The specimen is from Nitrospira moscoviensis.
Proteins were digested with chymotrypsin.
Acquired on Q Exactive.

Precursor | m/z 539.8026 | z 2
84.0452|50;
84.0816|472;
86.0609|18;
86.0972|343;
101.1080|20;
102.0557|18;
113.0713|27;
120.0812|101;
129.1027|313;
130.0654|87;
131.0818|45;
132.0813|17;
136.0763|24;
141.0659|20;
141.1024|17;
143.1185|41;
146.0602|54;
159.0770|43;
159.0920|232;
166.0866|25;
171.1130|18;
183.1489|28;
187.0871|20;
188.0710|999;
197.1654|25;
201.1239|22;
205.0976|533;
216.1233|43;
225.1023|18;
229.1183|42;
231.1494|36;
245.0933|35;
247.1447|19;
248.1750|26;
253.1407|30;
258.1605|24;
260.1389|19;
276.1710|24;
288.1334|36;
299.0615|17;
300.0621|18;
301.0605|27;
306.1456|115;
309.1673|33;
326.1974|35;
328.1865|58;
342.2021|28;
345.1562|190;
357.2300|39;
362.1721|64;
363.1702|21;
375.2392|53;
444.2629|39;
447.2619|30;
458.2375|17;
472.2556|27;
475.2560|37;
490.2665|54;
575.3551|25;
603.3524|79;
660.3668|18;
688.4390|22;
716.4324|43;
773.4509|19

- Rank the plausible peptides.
  - KFVDLIGTW (prob. 99%)

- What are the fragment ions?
  205.0976: y1, 84.0816: K-NH3 immonium, 86.0972: L/I immonium, 159.0920: W immonium, 345.1562: y3-H2O, 306.1456: y2, 120.0812: F immonium, 603.3524: b5, 362.1721: FVD internal, 328.1865: VDL internal, 490.2665: b4, 375.2392: b3, 716.4324: b6, 357.2300: b3-H2O, 475.2560: FVDL internal, 288.1334: y2-H2O, 342.2021: DLI internal, 472.2556: b4-H2O, 248.1750: a2, 575.3551: a5, 276.1710: b2, 258.1605: b2-H2O, 688.4390: a6, 363.1702: y3, 101.1080: a1, 187.0871: y1-H2O, 773.4509: b7, 458.2375: y4-H2O

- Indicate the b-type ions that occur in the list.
  b2, b3, b4, b5, b6 and b7.